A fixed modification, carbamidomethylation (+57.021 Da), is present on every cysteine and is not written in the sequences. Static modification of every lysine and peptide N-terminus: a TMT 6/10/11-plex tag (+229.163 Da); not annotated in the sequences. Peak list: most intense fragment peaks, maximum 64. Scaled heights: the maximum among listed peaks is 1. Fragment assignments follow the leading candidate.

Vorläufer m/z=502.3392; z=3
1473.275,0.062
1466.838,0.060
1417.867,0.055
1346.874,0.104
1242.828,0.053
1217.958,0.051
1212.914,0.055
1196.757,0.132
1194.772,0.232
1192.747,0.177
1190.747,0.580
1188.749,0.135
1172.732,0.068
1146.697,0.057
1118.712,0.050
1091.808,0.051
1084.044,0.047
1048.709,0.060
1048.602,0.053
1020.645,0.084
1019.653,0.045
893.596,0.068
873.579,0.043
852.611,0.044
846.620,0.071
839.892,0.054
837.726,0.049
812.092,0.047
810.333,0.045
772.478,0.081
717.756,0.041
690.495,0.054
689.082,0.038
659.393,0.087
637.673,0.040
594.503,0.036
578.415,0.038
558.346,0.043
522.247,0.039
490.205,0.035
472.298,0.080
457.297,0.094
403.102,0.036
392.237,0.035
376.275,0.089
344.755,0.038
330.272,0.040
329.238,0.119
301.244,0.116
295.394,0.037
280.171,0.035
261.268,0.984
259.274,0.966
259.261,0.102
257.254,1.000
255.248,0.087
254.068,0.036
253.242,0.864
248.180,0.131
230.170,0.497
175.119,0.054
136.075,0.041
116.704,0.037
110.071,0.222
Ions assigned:
* 376.275 = y(1)+
* 846.620 = y(3)+
* 1048.709 = y(5)+
* 329.238 = b(1)+
* 457.297 = b(2)+
* 558.346 = b(3)+
* 659.393 = b(4)+
* 772.478 = b(5)+
* 301.244 = a(1)+
* 230.170 = tag ion
Leading candidate: VQTTLKK - strong
Chemical formula: C60[13C]12H128N13[15N]3O17
Monoisotopic mass: 1503.9957 Da
Precursor mass error: +0.0 ppm
Bond coverage: 6 of 6
Residues whose order the peaks leave open: none

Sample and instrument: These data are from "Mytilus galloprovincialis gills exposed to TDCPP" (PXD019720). The biological source of the sample is Mytilus galloprovincialis. Peptides were produced with trypsin as the protease. MS instrument: LTQ Orbitrap Elite.